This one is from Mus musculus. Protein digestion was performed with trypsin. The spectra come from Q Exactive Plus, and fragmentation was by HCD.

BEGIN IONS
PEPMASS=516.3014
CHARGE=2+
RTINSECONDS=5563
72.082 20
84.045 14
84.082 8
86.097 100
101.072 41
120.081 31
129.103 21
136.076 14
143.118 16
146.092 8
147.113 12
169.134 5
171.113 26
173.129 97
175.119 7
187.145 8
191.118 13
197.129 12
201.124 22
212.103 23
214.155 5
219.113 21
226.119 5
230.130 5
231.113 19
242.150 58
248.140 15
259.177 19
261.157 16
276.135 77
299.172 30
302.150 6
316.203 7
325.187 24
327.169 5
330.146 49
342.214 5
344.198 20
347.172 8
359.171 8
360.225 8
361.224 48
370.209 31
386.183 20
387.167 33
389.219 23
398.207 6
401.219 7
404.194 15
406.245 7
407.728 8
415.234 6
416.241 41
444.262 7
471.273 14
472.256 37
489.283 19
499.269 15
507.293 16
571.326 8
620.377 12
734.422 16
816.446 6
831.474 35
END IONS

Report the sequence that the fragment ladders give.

The 2+ precursor at m/z 516.3014 corresponds to a neutral mass of 1030.588 Da.

We read the y series from the C-terminus, starting from water plus a proton (19.018):
y1 147.113: +128.095 = K
y2 261.157: +114.044 = N
y3 360.225: +99.068 = V
y4 507.293: +147.068 = F
y5 620.377: +113.084 = L/I
y6 734.422: +114.045 = N
y7 831.474: +97.052 = P
Interval from the last y ion to the full peptide (MH+): 200.12 = maybe L/I + S, or T + V; order not shown

Putting the steps together: <200.12>PNLFVNK. This is not a full sequence. L stands for leucine or isoleucine, which have the same mass.

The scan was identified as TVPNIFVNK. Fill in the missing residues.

TV weighs 200.116, for the gap of 200.12.
The whole peptide comes to 1030.581 Da, against 1030.588 measured.

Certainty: confident
Fragment annotation: 147.113 (y1+) | 261.157 (y2+) | 360.225 (y3+) | 507.293 (y4+) | 620.377 (y5+) | 734.422 (y6+) | 831.474 (y7+) | 416.241 (y7++) | 201.124 (b2+) | 129.103 (y1-H2O+) | 342.214 (y3-H2O+) | 489.283 (y4-H2O+) | 407.728 (y7-NH3++) | 173.129 (a2+) | 325.187 (internal-PNI) | 472.256 (internal-PNIF) | 571.326 (internal-PNIFV) | 72.082 (Imm-V) | 84.082 (Imm-K-NH3) | 86.097 (Imm-L/I) | 120.081 (Imm-F)